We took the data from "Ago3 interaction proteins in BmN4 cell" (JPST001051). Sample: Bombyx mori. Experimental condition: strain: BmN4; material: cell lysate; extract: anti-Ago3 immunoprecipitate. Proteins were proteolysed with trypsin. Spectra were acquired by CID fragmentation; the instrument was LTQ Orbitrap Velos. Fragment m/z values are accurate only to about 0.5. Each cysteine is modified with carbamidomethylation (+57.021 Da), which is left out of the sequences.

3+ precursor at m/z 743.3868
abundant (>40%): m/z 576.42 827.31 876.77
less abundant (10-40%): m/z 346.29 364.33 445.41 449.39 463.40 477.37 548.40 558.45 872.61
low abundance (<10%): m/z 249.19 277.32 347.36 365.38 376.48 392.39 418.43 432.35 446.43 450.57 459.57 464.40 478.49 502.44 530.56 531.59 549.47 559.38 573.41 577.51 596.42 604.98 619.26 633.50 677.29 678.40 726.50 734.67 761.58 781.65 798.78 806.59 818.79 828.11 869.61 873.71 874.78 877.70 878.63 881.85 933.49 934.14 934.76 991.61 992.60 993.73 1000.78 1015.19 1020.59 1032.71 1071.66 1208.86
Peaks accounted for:
827.31,y15 2+
876.77,y16 2+
576.42,b5
346.29,b3-H2O
477.37,b4
364.33,b3
872.61,y8
558.45,b5-H2O
548.40,a5
449.39,a4
873.71,y8 isotope
478.49,b4 isotope
573.41,y5
577.51,b5 isotope
633.50,b6
604.98,y11 2+
559.38,b5-H2O isotope
761.58,b7
1020.59,b9
934.76,b17 2+
734.67,y13 2+
1071.66,y10
365.38,b3 isotope
1000.78,y9
1208.86,y11
Possible identities:
1. LSYLVGQCVHAQPSDVLVDK (99%)
Formula: C98H158N26O31S
Theoretical neutral mass: 2227.1307 Da
Matched intensity: 68%
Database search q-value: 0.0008
Order taken from the database: L1-Y3, C8-V9, P13-D15, V16-L17, V18-K20